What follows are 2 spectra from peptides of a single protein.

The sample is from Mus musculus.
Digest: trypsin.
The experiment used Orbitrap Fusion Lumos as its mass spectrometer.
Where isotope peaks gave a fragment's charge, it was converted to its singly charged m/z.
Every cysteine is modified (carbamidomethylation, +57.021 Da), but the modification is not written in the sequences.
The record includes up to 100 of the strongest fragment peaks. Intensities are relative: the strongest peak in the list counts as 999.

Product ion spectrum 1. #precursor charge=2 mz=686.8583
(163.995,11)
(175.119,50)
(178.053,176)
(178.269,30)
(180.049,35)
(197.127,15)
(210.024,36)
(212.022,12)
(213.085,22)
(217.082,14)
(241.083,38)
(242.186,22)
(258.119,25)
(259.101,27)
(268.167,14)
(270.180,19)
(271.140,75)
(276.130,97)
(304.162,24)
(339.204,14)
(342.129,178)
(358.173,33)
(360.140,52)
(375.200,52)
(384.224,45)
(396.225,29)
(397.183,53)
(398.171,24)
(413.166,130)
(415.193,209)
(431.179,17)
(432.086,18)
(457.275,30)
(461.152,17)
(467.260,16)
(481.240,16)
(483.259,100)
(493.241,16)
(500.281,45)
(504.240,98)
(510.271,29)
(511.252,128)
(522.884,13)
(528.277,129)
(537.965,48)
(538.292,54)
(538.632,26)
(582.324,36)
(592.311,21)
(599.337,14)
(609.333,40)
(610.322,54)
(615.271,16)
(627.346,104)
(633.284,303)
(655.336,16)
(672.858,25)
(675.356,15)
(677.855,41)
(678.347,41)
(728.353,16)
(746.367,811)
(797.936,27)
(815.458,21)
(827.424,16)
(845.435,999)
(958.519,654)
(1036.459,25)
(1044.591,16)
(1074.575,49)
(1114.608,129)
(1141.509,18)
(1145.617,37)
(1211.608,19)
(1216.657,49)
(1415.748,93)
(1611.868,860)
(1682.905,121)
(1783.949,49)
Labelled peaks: 175.12: y1; 304.16: y2; 375.20: y3; 504.24: y4; 633.28: y5; 746.37: y6; 845.44: y7; 958.52: y8; 1114.61: y9; 259.10: b3; 415.19: b4; 528.28: b5; 627.35: b6; 358.17: y3-NH3; 615.27: y5-H2O; 728.35: y6-H2O; 827.42: y7-H2O; 397.18: b4-H2O; 398.17: b4-NH3; 510.27: b5-H2O; 511.25: b5-NH3; 609.33: b6-H2O; 610.32: b6-NH3; 500.28: a5; 677.86: precursor-H2O++; 678.35: precursor-NH3++; 242.19: int. K[Formyl]L-CO; 270.18: int. K[Formyl]L; 271.14: int. NK[Formyl]; 384.22: int. NK[Formyl]L
Candidate: GSNK[Formyl]LVIEEAER
Estimated probability: 0.90

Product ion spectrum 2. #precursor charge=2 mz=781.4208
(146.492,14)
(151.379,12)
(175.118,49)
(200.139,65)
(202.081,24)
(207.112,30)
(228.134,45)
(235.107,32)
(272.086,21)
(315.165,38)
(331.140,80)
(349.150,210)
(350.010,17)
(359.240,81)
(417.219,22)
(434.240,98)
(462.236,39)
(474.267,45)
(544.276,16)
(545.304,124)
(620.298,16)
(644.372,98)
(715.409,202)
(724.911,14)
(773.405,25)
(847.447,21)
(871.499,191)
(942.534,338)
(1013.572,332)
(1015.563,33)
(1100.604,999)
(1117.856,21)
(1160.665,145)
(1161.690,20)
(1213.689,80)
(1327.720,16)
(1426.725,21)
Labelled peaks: 175.12: y1; 359.24: y3; 474.27: y4; 545.30: y5; 644.37: y6; 715.41: y7; 871.50: y8; 942.53: y9; 1013.57: y10; 1100.60: y11; 1213.69: y12; 1327.72: y13; 235.11: b2; 349.15: b3; 462.24: b4; 620.30: b6; 331.14: b3-H2O; 207.11: a2; 434.24: a4; 200.14: int. NI-CO; 202.08: int. SN; 228.13: int. NI; 315.17: int. SNI
Candidate: FSNISAAK[Formyl]AVADAIR
Estimated probability: 0.90

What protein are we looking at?
T-complex protein 1 subunit delta (Cct4, P80315).

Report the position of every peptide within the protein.
FSNISAAKAVADAIR (35-49), GSNKLVIEEAER (392-403).

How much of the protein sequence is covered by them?
5% of the sequence (27 out of 539 residues).